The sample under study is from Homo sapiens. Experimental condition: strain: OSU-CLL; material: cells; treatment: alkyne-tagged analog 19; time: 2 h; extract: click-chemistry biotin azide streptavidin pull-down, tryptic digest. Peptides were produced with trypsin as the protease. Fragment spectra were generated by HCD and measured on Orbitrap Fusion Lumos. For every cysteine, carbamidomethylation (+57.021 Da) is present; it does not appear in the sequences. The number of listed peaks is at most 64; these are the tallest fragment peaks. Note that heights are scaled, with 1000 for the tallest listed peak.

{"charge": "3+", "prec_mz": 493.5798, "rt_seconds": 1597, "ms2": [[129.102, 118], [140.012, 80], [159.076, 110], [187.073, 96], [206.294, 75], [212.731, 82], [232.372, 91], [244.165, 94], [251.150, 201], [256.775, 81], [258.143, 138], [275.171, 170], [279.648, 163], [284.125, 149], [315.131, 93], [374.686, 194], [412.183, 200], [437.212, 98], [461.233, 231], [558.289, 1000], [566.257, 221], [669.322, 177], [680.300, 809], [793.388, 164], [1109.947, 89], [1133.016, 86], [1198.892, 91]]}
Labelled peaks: y2 = 275.17; y4 = 461.23; y5 = 558.29; y5++ = 279.65; b2 = 251.15; b4 = 437.21; b5 = 566.26; b6 = 680.30; b7 = 793.39; y1-H2O = 129.10; y2-NH3 = 258.14; y6-NH3 = 669.32; int. N[Deamidated]A-CO = 159.08; int. N[Deamidated]A = 187.07; int. PGE = 284.13; int. AEN = 315.13; int. QPGE = 412.18
Sequence: IHN[Deamidated]AENIQPGEQK
Confidence: 95%
Molecular formula: C62H99N19O23; Matched intensity: 81%; Protein match: Eukaryotic translation initiation factor 4 gamma 1 (EIF4G1, Q04637); Protein's organism: Homo sapiens; Observed mass: 1477.718 Da